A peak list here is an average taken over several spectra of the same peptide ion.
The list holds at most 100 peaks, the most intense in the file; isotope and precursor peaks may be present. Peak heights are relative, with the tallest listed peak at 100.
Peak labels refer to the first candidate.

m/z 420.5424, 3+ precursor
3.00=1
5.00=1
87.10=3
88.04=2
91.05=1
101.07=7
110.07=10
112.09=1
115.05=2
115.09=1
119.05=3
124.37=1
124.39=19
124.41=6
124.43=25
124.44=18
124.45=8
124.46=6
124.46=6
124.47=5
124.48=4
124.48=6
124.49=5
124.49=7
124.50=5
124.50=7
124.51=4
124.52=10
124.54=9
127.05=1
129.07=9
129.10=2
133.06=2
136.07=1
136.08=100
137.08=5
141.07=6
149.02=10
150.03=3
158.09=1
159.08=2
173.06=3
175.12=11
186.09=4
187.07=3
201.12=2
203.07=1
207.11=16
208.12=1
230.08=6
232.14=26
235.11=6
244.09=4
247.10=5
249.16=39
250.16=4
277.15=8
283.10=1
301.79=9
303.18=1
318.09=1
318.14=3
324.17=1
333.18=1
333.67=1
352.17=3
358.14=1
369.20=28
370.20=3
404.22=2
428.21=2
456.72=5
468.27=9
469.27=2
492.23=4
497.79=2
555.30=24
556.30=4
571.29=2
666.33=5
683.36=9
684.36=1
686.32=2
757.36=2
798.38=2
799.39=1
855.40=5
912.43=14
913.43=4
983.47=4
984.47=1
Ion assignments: 88.04 D immonium | 101.07 Q immonium | 110.07 H immonium | 112.09 R-NH3 immonium | 115.05 int. GG | 129.07 int. AG | 136.08 Y immonium | 137.08 Y immonium M+1 | 158.09 y1-NH3 | 173.06 int. GD | 175.12 y1 | 186.09 int. AGG | 207.11 int. YA-CO | 208.12 int. YA-CO M+1 | 230.08 int. GGD | 232.14 y2 | 235.11 int. YA | 244.09 int. DQ | 249.16 a2 | 250.16 a2 M+1 | 277.15 b2 | 324.17 int. SVH | 333.18 y6-H2O²⁺ | 333.67 y6-NH3²⁺ | 352.17 y3-NH3 | 358.14 int. GGDQ | 369.20 y3 | 370.20 y3 M+1 | 428.21 y8²⁺ | 456.72 y9²⁺ | 468.27 y4 | 469.27 y4 M+1 | 492.23 y10²⁺ | 555.30 y5 | 556.30 y5 M+1 | 666.33 y6-NH3 | 683.36 y6 | 684.36 y6 M+1 | 798.38 y7 | 799.39 y7 M+1 | 855.40 y8 | 912.43 y9 | 913.43 y9 M+1 | 983.47 y10 | 984.47 y10 M+1
Best match: IYAGGDQSVHGR, very strong, 99%
Formula: C53H82N18O18 | Backbone bonds with an ion: 10 of 11 | Order not shown by the fragments: I1-Y2

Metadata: Source species: Escherichia coli. The peptide ions were fragmented by HCD.